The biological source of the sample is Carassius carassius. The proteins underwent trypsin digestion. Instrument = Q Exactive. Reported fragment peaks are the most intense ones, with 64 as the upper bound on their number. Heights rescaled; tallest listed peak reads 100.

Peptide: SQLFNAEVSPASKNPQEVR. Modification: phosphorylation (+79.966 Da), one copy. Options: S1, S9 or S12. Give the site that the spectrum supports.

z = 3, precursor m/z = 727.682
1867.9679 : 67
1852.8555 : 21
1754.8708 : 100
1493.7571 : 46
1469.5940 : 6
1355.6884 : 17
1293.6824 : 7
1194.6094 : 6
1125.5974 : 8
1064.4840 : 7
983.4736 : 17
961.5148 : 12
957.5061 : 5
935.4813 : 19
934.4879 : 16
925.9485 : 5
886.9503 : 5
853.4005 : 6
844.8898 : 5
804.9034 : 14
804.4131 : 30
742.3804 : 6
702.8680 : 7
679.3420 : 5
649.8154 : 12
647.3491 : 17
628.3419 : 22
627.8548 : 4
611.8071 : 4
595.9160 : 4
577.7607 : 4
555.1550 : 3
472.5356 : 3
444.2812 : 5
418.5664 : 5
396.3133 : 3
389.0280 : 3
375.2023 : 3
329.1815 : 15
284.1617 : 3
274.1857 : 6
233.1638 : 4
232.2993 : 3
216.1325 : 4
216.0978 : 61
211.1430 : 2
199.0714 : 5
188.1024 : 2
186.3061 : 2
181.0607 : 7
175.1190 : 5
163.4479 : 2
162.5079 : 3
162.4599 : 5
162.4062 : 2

The position is S9, as in SQLFNAEVS[+79.9663]PASKNPQEVR. Compatible with y8+ at 957.5061 and y10+ at 1125.5974: S9. Not compatible: S12. Checked against b2+ at 216.0978, y17++ at 983.4736 and y16+ at 1852.8555: S9 fits, no fit for S1.

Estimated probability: 0.99
Identified fragments: 175.1190 = y1+, 274.1857 = y2+, 628.3419 = y5+, 742.3804 = y6+, 957.5061 = y8+, 1125.5974 = y10+, 853.4005 = y15++, 1852.8555 = y16+, 983.4736 = y17++, 216.0978 = b2+, 329.1815 = b3+, 1194.6094 = y11-H3PO4+, 1293.6824 = y12-H3PO4+, 647.3491 = y12-H3PO4++, 1493.7571 = y14-H3PO4+, 804.4131 = y15-H3PO4++, 844.8898 = y15-NH3++, 1754.8708 = y16-H3PO4+, 1867.9679 = y17-H3PO4+, 934.4879 = y17-H3PO4++, 199.0714 = b2-NH3+, 188.1024 = a2+, 216.1325 = int SK, 375.2023 = int LFN